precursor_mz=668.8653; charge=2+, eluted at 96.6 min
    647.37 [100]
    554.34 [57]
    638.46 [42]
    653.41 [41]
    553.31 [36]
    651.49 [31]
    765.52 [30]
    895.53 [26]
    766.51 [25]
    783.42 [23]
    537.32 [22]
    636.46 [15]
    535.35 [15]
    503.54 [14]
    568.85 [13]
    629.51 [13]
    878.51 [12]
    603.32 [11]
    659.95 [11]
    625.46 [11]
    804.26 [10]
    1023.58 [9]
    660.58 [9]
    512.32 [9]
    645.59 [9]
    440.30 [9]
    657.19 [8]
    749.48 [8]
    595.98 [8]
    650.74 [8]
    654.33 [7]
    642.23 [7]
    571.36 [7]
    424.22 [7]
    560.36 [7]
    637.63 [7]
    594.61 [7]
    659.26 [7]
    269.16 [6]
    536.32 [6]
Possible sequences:
#1 EALQELVNK[Carbamyl]HL - strong, 90%
Elemental formula: C58H97N17O19; Theoretical neutral mass: 1335.7147 Da; Precursor error: +1.0 ppm; Cleavages seen: 9 of 10; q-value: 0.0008; Residues the ladder does not order: E1-A2
Identified fragments: 269.16 y2 | 424.22 b4-H2O | 440.30 y3 | 512.32 y8 2+ | 537.32 y4-NH3 | 553.31 b5-H2O | 554.34 y4 | 568.85 y9 2+ | 571.36 b5 | 603.32 b10 2+ | 636.46 y5-NH3 | 637.63 y5-NH3 isotope | 653.41 y5 | 654.33 y5 isotope | 659.95 prec-H2O 2+ | 749.48 y6-NH3 | 765.52 b7-H2O | 766.51 y6 | 783.42 b7 | 878.51 y7-NH3 | 895.53 y7 | 1023.58 y8

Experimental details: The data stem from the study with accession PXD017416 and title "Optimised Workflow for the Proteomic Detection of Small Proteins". Organism(s): Bacillus subtilis subsp. subtilis str. 168. Recorded for this sample: strain: 168 trp+; material: cells; extract: Lys-C digest; method: LTQ Orbitrap Elite, CID. Peptide fragmentation: CID. Fragment m/z values are accurate only to about 0.5.